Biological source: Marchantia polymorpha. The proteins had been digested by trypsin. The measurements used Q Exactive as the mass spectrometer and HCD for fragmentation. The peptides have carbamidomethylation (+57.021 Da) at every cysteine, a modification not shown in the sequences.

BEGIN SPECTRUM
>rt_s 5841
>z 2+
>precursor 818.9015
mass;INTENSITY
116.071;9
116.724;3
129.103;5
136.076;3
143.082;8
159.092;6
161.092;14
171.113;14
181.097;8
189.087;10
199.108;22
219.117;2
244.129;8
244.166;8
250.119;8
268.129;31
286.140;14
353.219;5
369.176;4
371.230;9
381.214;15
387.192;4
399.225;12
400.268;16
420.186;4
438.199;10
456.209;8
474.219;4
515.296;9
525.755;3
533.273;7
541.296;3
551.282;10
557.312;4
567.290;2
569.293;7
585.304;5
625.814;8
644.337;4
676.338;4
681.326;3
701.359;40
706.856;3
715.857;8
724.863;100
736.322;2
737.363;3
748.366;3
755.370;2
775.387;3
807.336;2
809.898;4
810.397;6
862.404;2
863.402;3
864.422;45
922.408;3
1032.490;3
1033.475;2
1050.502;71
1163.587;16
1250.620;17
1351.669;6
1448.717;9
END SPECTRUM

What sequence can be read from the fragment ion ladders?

The uncharged mass of the precursor at m/z 818.9015 (2+) is 1635.788 Da.

y fragments, read from the C-terminus, starting with one water and one proton (19.018):
y2 244.166: +225.148 = a gap that fits K + P (order open)
y3 400.268: +156.102 = R
y4 515.296: +115.028 = D
y5 644.337: +129.041 = E
y6 701.359: +57.022 = G
y7 864.422: +163.063 = Y
y8 1050.502: +186.080 = W
y9 1163.587: +113.085 = L/I
y10 1250.620: +87.033 = S
y11 1351.669: +101.049 = T
y12 1448.717: +97.048 = P
Difference between MH+ and the last y ion: 188.08 = a gap that fits G + M, or S + T (order open)

b series, N-terminal residue first, counted from a proton (1.007):
b2 189.087: +188.080 = a gap that fits G + M, or S + T (order open)
b3 286.140: +97.053 = P
b4 387.192: +101.052 = T
b5 474.219: +87.027 = S

These steps get as far as (188.080 Da)PTSLWYGEDR(225.148 Da), leaving the gaps open. Any L could be I.

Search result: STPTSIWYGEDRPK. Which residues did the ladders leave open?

ST accounts for the 188.080 gap (calc. 188.080).
PK accounts for the 225.148 gap (calc. 225.148).
Its calculated mass is 1635.789 Da, and the precursor gives 1635.788.

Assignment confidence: very high, 99%
Peak identities: [(724.863, "y12++"), (1050.502, "y8"), (864.422, "y7"), (701.359, "y6"), (268.129, "b3-H2O"), (199.108, "int(TP)"), (1250.620, "y10"), (400.268, "y3"), (1163.587, "y9"), (286.140, "b3"), (171.113, "int(TP-CO)"), (161.092, "a2"), (399.225, "int(PTSI)"), (189.087, "b2"), (1448.717, "y12"), (515.296, "y4"), (715.857, "y12-H2O++"), (456.209, "b5-H2O"), (625.814, "y10++"), (181.097, "int(TP-H2O)"), (244.166, "y2"), (569.293, "b6-H2O"), (159.092, "immonium W"), (1351.669, "y11"), (810.397, "prec-NH3++"), (585.304, "int(PTSIW)"), (129.103, "y1-H2O"), (676.338, "y11++"), (387.192, "b4"), (644.337, "y5"), (369.176, "b4-H2O"), (474.219, "b5"), (809.898, "prec-H2O++"), (775.387, "y13++"), (748.366, "int(PTSIWY)"), (136.076, "immonium Y"), (525.755, "y8++"), (1032.490, "y8-H2O"), (755.370, "b7-H2O"), (1033.475, "y8-NH3")]